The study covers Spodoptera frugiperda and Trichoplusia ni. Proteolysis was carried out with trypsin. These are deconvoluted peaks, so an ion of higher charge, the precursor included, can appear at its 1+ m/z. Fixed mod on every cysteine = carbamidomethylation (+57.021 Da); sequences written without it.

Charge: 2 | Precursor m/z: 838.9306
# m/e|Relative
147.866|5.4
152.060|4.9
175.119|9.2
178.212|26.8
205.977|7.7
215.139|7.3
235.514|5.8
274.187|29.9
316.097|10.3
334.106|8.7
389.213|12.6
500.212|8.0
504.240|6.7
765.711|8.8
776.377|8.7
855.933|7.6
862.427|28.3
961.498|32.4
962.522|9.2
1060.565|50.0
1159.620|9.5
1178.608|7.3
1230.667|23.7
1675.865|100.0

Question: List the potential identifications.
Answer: EGM[+15.9949]IAVVVGSITN[+0.9840]DVR
Assignment confidence: 99%

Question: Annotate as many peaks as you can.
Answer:
175.119 → y1 +R
274.187 → y2 +V
389.213 → y3 +D
504.240 → y4 +N[+0.9840]
862.427 → y8
961.498 → y9 +V
1060.565 → y10 +V
1159.620 → y11 +V
1230.667 → y12 +A
334.106 → b3 +EGM[+15.9949]
316.097 → b3-H2O
500.212 → b5-H2O
215.139 → internal IT

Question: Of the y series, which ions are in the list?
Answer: y1, y2, y3, y4, y8, y9, y10, y11 and y12.

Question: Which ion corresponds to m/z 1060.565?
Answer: m/z 1060.565 is labelled y10, which refers to the last 10 residues (VVGSITNDVR), charge 1+.

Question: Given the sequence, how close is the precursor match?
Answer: The error is +0.9 ppm relative to the theoretical m/z of 838.9298.